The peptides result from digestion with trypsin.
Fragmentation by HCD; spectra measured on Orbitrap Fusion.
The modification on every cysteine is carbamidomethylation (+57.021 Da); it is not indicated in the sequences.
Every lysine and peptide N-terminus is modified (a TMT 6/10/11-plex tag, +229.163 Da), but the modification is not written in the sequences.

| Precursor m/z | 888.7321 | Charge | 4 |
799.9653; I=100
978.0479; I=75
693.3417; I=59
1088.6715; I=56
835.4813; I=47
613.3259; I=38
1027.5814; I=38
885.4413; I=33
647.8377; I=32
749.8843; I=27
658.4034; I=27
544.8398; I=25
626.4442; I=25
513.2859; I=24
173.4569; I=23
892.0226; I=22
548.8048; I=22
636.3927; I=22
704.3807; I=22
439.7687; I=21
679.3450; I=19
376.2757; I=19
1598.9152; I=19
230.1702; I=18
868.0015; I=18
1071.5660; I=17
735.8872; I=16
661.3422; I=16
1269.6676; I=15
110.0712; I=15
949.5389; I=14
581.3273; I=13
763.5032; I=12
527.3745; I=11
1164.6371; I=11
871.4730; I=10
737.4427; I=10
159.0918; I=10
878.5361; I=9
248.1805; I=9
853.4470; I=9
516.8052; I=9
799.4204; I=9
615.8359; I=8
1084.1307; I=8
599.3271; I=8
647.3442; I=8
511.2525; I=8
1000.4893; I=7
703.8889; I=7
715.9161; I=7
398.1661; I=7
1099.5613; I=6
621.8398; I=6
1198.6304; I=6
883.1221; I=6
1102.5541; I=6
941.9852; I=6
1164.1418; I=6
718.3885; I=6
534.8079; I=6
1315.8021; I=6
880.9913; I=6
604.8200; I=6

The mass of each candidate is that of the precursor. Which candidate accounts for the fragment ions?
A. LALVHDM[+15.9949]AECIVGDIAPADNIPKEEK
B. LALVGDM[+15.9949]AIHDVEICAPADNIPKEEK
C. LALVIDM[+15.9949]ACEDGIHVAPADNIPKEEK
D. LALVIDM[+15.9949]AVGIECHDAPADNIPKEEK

LALVHDM[+15.9949]AECIVGDIAPADNIPKEEK, listed as A.

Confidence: 99%
Fragment assignments: 110.0712 -> imm(H); 230.1702 -> whole tag; 376.2757 -> y1; 398.1661 -> int(PADN); 439.7687 -> b6++; 511.2525 -> int(PADNI); 513.2859 -> b7++; 527.3745 -> b3; 544.8398 -> y5++; 548.8048 -> b8++; 613.3259 -> b9++; 626.4442 -> b4; 658.4034 -> y7++; 693.3417 -> b10++; 715.9161 -> y8++; 749.8843 -> b11++; 763.5032 -> b5; 799.4204 -> b12++; 799.9653 -> y10++; 835.4813 -> y11++; 878.5361 -> b6; 885.4413 -> b14++; 892.0226 -> y12++; 941.9852 -> b15++; 949.5389 -> y13++; 978.0479 -> y14++; 1027.5814 -> y15++; 1084.1307 -> y16++; 1088.6715 -> y5; 1164.1418 -> y17++; 1164.6371 -> y17++ 13C; 1315.8021 -> y7; 1598.9152 -> y10